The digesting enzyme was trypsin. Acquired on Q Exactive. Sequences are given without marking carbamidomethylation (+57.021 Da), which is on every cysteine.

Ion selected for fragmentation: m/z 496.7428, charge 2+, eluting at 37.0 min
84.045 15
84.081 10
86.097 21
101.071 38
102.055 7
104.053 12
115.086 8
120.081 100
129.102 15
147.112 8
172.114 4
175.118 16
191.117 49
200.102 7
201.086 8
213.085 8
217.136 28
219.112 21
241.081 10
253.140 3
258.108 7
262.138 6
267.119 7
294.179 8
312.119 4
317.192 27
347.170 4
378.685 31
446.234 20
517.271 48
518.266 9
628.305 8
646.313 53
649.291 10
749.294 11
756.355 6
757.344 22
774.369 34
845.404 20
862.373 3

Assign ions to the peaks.
m/z 175.118: y1+
m/z 317.192: y3+
m/z 446.234: y4+
m/z 517.271: y5+
m/z 646.313: y6+
m/z 774.369: y7+
m/z 845.404: y8+
m/z 219.112: b2+
m/z 347.170: b3+
m/z 628.305: y6-H2O+
m/z 756.355: y7-H2O+
m/z 757.344: y7-NH3+
m/z 378.685: y7-H2O++
m/z 191.117: a2+
m/z 200.102: AQ internal
m/z 201.086: EA internal
m/z 258.108: QE internal
m/z 84.045: imm. E-H2O
m/z 101.071: imm. Q
m/z 102.055: imm. E
m/z 120.081: imm. F

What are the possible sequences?
FAQEAEAAR
Match probability: 99%
Runners-up: none

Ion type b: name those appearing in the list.
b2 and b3.

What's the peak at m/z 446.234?
Assignment for m/z 446.234: y4+, i.e. the last 4 residues (EAAR), charge 1+.

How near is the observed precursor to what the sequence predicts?
Against the calculated m/z of 496.7434, the error is -1.3 ppm.

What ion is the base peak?
The peak at m/z 120.081 belongs to imm. F, i.e. the immonium ion of phenylalanine.